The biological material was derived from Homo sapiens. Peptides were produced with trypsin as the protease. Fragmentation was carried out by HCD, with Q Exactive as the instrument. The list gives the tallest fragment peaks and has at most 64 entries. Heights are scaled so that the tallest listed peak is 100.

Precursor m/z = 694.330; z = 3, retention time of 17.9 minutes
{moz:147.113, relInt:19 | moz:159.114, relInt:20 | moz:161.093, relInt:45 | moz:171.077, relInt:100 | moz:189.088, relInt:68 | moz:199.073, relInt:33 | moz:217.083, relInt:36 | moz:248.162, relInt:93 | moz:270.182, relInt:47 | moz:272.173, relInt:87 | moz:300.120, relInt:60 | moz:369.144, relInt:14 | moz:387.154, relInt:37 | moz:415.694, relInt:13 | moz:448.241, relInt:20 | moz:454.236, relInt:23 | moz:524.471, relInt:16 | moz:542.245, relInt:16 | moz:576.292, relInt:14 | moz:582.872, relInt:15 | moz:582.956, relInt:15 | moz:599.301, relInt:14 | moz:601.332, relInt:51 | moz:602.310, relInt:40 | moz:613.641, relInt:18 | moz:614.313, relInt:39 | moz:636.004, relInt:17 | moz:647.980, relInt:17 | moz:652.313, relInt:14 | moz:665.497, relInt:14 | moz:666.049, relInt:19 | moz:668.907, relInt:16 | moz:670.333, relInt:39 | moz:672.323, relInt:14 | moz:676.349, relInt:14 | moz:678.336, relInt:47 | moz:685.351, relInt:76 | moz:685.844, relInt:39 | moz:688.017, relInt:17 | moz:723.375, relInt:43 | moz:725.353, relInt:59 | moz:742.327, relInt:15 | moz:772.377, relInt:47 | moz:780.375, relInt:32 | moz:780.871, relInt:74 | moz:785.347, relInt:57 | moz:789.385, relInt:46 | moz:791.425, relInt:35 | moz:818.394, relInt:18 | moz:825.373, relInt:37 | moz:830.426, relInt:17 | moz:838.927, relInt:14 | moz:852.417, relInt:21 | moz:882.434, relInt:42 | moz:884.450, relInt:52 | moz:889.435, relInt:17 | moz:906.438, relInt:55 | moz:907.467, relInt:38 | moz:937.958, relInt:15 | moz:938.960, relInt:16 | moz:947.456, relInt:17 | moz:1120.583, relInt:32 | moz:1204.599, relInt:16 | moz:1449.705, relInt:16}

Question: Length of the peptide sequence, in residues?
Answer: 19 residues long.

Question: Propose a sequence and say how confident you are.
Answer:
- STESVQGSTSKHEFQAETK 0.99

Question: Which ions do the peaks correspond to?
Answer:
- b2-H2O, 171.077
- y2, 248.162
- y14-NH3²⁺, 780.871
- b2, 189.088
- b3-H2O, 300.120
- y13²⁺, 725.353
- y14²⁺, 789.385
- a2, 161.093
- y6, 723.375
- y16²⁺, 882.434
- b4-H2O, 387.154
- y14-H2O²⁺, 780.375
- y7, 852.417
- y4, 448.241
- y1, 147.113
- y13, 1449.705
- y10, 1204.599
- y17-H2O²⁺, 937.958
- y5, 576.292
- y15²⁺, 838.927

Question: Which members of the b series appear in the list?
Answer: b2.

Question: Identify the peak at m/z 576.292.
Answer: m/z 576.292 is due to y5, that is, the last 5 residues (QAETK), charge 1+.

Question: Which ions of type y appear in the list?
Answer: y1, y2, y4, y5, y6, y7, y10, y13, y14, y15 and y16.